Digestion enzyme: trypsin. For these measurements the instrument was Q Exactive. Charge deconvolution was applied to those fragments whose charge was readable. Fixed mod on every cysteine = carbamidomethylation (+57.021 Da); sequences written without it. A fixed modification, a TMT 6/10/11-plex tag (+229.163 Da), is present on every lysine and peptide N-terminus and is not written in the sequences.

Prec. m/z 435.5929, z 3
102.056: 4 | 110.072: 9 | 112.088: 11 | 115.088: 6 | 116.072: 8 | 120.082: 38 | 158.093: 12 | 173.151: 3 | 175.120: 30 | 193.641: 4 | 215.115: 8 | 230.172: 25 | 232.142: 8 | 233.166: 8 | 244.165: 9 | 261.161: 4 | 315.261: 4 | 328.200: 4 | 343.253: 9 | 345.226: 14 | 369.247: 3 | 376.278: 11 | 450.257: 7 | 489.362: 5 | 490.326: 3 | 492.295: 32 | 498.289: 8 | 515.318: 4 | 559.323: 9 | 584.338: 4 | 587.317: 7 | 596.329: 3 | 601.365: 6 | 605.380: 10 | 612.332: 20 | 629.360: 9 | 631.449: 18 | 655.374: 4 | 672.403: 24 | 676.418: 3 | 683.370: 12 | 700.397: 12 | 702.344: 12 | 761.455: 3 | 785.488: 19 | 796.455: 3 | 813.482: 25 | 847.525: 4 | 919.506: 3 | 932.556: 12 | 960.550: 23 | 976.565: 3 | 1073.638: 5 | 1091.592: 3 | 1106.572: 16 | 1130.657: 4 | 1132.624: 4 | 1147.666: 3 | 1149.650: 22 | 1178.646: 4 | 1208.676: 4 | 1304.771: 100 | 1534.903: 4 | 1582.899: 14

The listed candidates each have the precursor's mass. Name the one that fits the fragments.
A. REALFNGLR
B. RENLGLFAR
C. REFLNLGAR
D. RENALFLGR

D, that is, RENALFLGR.

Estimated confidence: 0.99
Interpreted peaks:
| m/z | ion |
|---|---|
| 175.12 | y1 |
| 232.14 | y2 |
| 345.23 | y3 |
| 492.30 | y4 |
| 605.38 | y5 |
| 676.42 | y6 |
| 919.51 | y8 |
| 193.64 | b1++ |
| 515.32 | b2 |
| 629.36 | b3 |
| 700.40 | b4 |
| 813.48 | b5 |
| 960.55 | b6 |
| 1073.64 | b7 |
| 1130.66 | b8 |
| 158.09 | y1-NH3 |
| 215.12 | y2-NH3 |
| 328.20 | y3-NH3 |
| 498.29 | b2-NH3 |
| 612.33 | b3-NH3 |
| 683.37 | b4-NH3 |
| 796.46 | b5-NH3 |
| 601.37 | a3 |
| 672.40 | a4 |
| 785.49 | a5 |
| 932.56 | a6 |
| 1304.77 | p |
| 233.17 | LF-CO internal |
| 261.16 | LF internal |
| 102.06 | Imm-E |
| 112.09 | Imm-R-NH3 |
| 120.08 | Imm-F |
| 230.17 | tag ion |